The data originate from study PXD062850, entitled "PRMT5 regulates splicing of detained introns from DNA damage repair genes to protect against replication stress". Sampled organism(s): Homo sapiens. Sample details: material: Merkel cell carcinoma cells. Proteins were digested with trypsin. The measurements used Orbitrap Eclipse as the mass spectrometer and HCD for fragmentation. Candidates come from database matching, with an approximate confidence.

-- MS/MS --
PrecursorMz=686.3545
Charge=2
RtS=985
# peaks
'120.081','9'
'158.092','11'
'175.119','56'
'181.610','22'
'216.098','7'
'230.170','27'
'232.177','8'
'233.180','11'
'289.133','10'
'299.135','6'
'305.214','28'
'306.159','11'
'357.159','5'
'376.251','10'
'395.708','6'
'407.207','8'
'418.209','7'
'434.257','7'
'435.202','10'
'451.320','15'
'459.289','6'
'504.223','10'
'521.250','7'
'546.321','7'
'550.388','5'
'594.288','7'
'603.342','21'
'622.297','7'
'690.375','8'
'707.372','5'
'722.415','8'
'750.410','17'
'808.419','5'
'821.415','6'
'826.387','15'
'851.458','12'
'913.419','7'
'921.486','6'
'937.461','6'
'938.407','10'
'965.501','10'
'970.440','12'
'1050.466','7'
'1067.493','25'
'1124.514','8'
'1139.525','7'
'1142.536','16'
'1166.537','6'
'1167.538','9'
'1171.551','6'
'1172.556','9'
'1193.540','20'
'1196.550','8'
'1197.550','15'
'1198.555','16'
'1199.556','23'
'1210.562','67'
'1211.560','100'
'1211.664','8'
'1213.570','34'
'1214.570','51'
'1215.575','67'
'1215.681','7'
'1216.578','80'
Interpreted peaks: 120.081 imm. F, 158.092 y1-NH3, 175.119 y1, 289.133 y2-NH3, 305.214 intact tag, 306.159 y2, 407.207 y3, 459.289 b2, 504.223 y4-NH3, 521.250 y4, 546.321 b3, 603.342 b4, 622.297 y5, 722.415 a5, 750.410 b5, 826.387 y7, 851.458 b6, 913.419 y8, 965.501 b7, 970.440 y9
Ranked matches:
- (tmtpro)-PGSGFTNTMR, 99%
Molecular formula: C52[13C]7H95N15[15N]2O18S | Error: +0.5 ppm | Bond coverage: 9 of 9 | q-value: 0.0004 | Source protein: Pyruvate kinase PKM (PKM, P14618) | Position in protein: 517-526 | Stretches of unproven order: none